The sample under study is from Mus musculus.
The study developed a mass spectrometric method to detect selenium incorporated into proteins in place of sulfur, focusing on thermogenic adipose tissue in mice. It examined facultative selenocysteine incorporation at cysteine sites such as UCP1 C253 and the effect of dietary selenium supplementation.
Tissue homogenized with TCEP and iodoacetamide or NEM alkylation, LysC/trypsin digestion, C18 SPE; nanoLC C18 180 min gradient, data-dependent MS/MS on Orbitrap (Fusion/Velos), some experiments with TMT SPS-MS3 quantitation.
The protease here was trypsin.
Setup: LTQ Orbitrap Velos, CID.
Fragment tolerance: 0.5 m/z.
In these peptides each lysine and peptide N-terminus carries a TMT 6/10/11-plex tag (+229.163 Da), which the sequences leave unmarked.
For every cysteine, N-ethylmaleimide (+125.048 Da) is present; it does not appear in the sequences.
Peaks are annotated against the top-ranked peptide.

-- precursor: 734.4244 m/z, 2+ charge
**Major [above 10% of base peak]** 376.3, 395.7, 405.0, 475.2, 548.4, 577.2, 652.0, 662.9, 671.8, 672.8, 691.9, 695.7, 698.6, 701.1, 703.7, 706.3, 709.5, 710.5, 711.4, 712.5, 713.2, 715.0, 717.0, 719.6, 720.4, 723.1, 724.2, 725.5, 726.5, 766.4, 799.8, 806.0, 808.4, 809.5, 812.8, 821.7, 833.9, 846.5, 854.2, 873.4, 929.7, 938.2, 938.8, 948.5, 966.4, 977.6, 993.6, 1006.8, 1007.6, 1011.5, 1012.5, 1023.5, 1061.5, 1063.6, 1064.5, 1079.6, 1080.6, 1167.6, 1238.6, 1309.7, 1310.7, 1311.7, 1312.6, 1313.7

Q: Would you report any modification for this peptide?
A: No modification to report.

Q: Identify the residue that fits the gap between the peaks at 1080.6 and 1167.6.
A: Gap of 87.0 observed, consistent with residue mass 87.0 for serine (S).

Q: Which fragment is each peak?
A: b3 (475.2) | b5 (709.5) | b5 13C (710.5) | p-H2O++ (725.5) | b6 (766.4) | y8 (846.5) | b8-H2O (948.5) | b8 (966.4) | y9 (993.6) | b9-H2O (1061.5) | b9 (1079.6) | y10 (1080.6) | y11 (1167.6)

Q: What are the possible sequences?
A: ASSFSGISILTR 99%

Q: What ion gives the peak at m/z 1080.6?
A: Ion: y10. m/z: 1080.6. Corresponds to the last 10 residues (SFSGISILTR), charge 1+.

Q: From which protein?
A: R3H domain-containing protein 2 (R3hdm2, Q80TM6), residues 379 to 390.

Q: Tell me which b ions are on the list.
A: b3, b5, b6, b8 and b9.

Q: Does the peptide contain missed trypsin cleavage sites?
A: None.